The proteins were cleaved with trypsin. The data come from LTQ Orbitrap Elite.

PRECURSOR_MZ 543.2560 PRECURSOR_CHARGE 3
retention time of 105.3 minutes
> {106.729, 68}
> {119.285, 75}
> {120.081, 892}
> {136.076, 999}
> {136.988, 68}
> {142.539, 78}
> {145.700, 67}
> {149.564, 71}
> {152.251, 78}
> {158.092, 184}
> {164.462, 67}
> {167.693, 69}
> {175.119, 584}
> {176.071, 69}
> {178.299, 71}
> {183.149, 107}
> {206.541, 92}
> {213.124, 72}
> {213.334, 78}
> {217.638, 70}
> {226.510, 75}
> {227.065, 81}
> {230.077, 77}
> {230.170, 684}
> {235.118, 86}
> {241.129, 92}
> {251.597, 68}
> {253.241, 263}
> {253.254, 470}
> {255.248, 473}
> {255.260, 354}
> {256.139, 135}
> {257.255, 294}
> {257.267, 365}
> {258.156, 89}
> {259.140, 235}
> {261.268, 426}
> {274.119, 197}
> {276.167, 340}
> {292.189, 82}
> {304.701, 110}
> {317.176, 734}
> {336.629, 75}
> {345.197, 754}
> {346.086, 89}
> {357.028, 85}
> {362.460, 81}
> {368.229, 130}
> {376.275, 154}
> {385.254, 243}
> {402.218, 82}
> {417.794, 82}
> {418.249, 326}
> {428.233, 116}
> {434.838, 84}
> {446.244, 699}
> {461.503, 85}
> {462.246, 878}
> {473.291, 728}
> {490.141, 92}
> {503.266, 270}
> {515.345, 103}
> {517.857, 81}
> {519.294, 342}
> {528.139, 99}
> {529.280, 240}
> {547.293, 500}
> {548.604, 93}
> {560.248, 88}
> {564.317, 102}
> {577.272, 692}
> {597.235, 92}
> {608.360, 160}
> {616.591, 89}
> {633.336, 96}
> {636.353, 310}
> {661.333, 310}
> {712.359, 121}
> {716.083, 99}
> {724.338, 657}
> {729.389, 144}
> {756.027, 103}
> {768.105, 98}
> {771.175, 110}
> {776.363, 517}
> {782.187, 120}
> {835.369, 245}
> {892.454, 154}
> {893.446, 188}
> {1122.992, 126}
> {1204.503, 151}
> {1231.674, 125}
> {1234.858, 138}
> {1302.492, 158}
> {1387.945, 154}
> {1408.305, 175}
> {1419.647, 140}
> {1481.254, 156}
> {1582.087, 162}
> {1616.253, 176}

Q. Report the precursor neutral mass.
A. The m/z less the proton mass (1.00728), all multiplied by 3, is 1626.746 Da.

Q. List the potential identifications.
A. (tmt)-DTTNDQFDWTR
Certainty: 0.99

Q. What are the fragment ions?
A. 120.081 immonium F, 158.092 y1-NH3, 175.119 y1, 230.170 tag ion, 258.156 y2-H2O, 259.140 y2-NH3, 276.167 y2, 345.197 b1, 418.249 a2, 428.233 b2-H2O, 446.244 b2, 462.246 y3, 519.294 a3, 529.280 b3-H2O, 547.293 b3, 560.248 y4-NH3, 577.272 y4, 633.336 a4, 661.333 b4, 724.338 y5, 776.363 b5, 835.369 y6-NH3

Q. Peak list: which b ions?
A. b1, b2, b3, b4 and b5.

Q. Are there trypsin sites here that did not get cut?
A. No missed cleavages.